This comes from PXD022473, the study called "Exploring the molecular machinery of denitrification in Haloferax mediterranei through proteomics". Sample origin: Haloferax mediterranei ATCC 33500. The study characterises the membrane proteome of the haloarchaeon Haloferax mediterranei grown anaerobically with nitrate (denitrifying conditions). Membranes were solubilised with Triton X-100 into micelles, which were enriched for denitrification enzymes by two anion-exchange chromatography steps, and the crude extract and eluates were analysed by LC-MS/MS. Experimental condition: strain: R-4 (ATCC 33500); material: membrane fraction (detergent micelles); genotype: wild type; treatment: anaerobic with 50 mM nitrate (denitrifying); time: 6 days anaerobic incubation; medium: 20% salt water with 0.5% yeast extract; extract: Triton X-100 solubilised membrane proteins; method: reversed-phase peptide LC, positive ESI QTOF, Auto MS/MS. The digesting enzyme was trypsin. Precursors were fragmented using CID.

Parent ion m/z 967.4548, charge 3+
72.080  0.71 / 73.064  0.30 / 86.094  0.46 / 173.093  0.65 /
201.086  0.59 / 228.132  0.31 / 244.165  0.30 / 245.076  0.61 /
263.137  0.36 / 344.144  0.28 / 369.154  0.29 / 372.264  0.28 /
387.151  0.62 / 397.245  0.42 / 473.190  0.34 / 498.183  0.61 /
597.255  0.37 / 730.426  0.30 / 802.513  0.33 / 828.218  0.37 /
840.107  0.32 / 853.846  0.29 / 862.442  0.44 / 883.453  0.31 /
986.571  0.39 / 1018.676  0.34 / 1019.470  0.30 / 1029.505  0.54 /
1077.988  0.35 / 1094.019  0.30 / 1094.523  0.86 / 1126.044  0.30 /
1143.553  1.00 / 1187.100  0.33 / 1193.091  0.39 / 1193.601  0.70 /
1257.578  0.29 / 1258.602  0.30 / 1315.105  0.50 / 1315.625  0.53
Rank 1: EAADEVVETAYEEYVETLEGMGIKPK - 90%
Modifications: none
Monoisotopic mass: 2899.3685 Da
Matched intensity: 52%
Observed mass: 2899.343 Da
Matched peaks:
imm(V): 72.080
imm(L/I): 86.094
a2: 173.093
b2: 201.086
y2: 244.165
internal DE: 245.076
internal YV: 263.137
internal DEV: 344.144
y3: 372.264
b4: 387.151
b5-H2O: 498.183
b6-H2O: 597.255
y7: 730.426
y18(2+): 1029.505
y19(2+): 1094.019
y20(2+): 1143.553
y21(2+): 1193.091
y21(2+) 13C: 1193.601